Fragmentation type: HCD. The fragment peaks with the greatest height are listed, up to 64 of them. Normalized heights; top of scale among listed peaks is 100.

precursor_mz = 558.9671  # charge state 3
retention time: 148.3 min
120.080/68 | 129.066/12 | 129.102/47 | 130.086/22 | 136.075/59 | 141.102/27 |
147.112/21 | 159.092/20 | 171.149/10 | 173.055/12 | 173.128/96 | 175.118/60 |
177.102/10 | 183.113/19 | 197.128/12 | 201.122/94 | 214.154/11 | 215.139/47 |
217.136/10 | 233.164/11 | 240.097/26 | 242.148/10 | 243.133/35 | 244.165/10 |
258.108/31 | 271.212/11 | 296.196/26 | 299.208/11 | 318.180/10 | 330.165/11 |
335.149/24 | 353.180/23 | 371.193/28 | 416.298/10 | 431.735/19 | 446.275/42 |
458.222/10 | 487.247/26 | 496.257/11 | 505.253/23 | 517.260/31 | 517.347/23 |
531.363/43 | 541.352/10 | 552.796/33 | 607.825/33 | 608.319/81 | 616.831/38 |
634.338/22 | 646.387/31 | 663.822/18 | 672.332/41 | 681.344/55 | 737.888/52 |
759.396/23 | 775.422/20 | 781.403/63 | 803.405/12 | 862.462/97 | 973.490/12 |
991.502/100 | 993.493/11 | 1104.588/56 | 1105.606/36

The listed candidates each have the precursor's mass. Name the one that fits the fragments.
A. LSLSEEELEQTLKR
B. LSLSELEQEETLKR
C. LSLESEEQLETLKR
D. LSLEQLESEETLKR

Option D: LSLEQLESEETLKR. The counts of b and y ions that match are 7 for A, 9 for B, 9 for C and 16 for D.

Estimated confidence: firm
Peak annotations:
991.502	y8
862.462	y7
173.128	a2
201.122	b2
608.319	y10-NH3²⁺
781.403	y13²⁺
175.118	y1
1104.588	y9
681.344	y11²⁺
737.888	y12²⁺
215.139	int(TL)
672.332	y11-H2O²⁺
616.831	y10²⁺
243.133	int(LE)
552.796	y9²⁺
607.825	y10-H2O²⁺
646.387	y5
258.108	int(EQ)
371.193	int(LEQ)
487.247	y8-H2O²⁺
296.196	b3-H2O
240.097	int(EQ-H2O)
517.347	y4
353.180	int(LEQ-H2O)
775.422	y6
183.113	b2-H2O
431.735	y7²⁺
197.128	int(TL-H2O)
973.490	y8-H2O
330.165	int(SLE)
214.154	int(QL-CO)
496.257	y8²⁺
416.298	y3
458.222	int(SLEQ)
242.148	int(QL)